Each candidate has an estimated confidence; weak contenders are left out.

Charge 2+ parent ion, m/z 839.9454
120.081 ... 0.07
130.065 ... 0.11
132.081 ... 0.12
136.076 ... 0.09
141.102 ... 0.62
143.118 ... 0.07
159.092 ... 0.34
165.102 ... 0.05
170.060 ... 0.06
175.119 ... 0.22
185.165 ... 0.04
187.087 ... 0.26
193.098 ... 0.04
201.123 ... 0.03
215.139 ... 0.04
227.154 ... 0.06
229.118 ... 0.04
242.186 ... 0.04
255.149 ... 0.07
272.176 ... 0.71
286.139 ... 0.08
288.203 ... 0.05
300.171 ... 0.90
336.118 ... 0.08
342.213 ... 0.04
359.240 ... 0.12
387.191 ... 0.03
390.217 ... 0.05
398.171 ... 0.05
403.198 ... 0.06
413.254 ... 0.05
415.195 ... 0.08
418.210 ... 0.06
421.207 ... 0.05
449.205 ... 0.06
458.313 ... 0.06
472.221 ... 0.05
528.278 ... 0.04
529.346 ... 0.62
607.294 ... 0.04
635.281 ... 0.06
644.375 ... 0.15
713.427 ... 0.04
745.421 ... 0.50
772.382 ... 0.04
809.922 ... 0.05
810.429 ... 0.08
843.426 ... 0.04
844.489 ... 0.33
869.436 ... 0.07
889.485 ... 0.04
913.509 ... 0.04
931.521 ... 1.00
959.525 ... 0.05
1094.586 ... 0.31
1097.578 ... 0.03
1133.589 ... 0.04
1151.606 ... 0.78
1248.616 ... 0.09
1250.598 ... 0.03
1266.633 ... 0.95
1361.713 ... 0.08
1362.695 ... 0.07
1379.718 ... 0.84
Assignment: LWLDGYSVTDAVALR, 99%
Calculated mass: 1677.8726 Da | Error: +2.2 ppm | Matched intensity: 78% | Backbone bonds with an ion: 13 of 14 | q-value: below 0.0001 | Protein match: Acidic fibroblast growth factor intracellular-binding protein (FIBP, O43427) | Location: 22-36 | Order taken from the database: L1-W2
Explained peaks:
136.076 Y immonium
159.092 W immonium
175.119 y1+
201.123 internal-VT
229.118 internal-LD
272.176 a2+
286.139 internal-LDG
288.203 y2+
300.171 b2+
336.118 internal-DGY
342.213 y3-NH3+
359.240 y3+
387.191 internal-VTDA
413.254 b3+
415.195 internal-WLD
449.205 internal-LDGY
458.313 y4+
472.221 internal-WLDG
528.278 b4+
529.346 y5+
644.375 y6+
745.421 y7+
844.489 y8+
913.509 y9-H2O+
931.521 y9+
1094.586 y10+
1133.589 y11-H2O+
1151.606 y11+
1248.616 y12-H2O+
1266.633 y12+
1361.713 y13-H2O+
1362.695 y13-NH3+
1379.718 y13+

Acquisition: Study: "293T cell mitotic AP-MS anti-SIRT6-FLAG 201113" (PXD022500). In terms of species, the sample is from Homo sapiens. Recorded for this sample: strain: HEK293T; material: cells; treatment: paclitaxel (mitotic arrest); time: mitosis; medium: DMEM with 10% fetal bovine serum; extract: anti-FLAG immunoprecipitation, in-gel digest. Protein cleavage by trypsin. Acquisition details: instrument Q Exactive HF, fragmentation HCD.